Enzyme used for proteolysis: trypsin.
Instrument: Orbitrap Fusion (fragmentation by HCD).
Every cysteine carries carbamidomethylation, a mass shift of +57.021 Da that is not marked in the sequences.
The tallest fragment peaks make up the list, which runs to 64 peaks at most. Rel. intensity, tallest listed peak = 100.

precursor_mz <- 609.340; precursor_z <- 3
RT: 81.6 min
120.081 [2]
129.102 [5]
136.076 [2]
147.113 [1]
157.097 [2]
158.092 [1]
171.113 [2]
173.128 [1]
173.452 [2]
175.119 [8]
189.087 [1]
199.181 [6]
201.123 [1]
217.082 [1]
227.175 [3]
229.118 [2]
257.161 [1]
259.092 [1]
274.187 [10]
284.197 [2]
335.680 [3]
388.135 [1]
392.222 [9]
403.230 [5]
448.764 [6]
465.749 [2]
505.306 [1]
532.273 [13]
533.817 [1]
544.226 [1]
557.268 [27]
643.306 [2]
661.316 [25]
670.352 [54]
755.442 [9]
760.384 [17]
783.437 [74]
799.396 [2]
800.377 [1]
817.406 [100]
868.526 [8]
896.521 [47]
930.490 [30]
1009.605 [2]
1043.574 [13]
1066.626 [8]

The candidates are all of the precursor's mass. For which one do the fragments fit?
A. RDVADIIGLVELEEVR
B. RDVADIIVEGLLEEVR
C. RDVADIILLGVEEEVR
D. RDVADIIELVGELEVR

Candidate C, RDVADIILLGVEEEVR.

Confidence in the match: very strong
Labelled peaks: 129.102 internal GV-CO; 157.097 internal GV; 158.092 y1-NH3; 171.113 internal VA; 175.119 y1; 199.181 internal II-CO; 201.123 internal DI-CO; 227.175 internal II; 229.118 internal DI; 257.161 y2-NH3; 259.092 internal EE; 274.187 y2; 284.197 internal LLG; 335.680 b6++; 388.135 internal EEE; 392.222 b7++; 403.230 y3; 448.764 b8++; 465.749 y8++; 505.306 b9++; 532.273 y4; 533.817 b10++; 557.268 b5; 643.306 y5-H2O; 661.316 y5; 670.352 b6; 755.442 a7; 760.384 y6; 783.437 b7; 799.396 y7-H2O; 800.377 y7-NH3; 817.406 y7; 868.526 a8; 896.521 b8; 930.490 y8; 1009.605 b9; 1043.574 y9; 1066.626 b10